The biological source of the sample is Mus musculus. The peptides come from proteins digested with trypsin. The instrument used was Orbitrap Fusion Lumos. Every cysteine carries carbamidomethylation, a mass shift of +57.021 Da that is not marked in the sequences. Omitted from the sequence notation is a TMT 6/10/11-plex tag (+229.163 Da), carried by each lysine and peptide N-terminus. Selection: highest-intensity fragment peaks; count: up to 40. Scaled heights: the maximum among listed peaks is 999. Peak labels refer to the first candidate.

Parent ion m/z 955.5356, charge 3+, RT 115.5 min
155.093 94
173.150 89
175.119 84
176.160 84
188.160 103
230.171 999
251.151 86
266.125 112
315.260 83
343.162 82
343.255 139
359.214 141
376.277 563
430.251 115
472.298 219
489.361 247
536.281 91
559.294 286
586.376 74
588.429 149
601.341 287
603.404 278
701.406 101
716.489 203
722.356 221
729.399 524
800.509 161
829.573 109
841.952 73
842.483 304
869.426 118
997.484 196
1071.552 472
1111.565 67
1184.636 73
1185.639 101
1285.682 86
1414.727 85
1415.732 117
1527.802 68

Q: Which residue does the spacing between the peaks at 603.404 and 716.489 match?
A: Gap 113.085: leucine or isoleucine (L/I), residue mass 113.084.

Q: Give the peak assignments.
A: y1 +K 376.277, y2 +L 489.361, y3 +N 603.404, y4 +L 716.489, y5 +I 829.573, b1 +L 343.255, b2 +E 472.298, b3 +E 601.341, b4 +Q 729.399, b5 +L 842.483, b7 +ND 1071.552, b8 +L 1184.636, b9 +T 1285.682, b10 +E 1414.727, b11 +L 1527.802, y3-NH3 586.376, a1 315.260, a4 701.406, int LH 251.151, int HQ 266.125, int LND 343.162, whole tag 230.171, b8 isotope 1185.639, b10 isotope 1415.732

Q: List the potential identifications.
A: LEEQLNDLTELHQNEILNLK [99%]
Probably mixed in: EAEYFQLPDLVK (2+), giving b2 430.251, b3 559.294, y3 588.429, b4 722.356, y5 800.509, b5 869.426, b6 997.484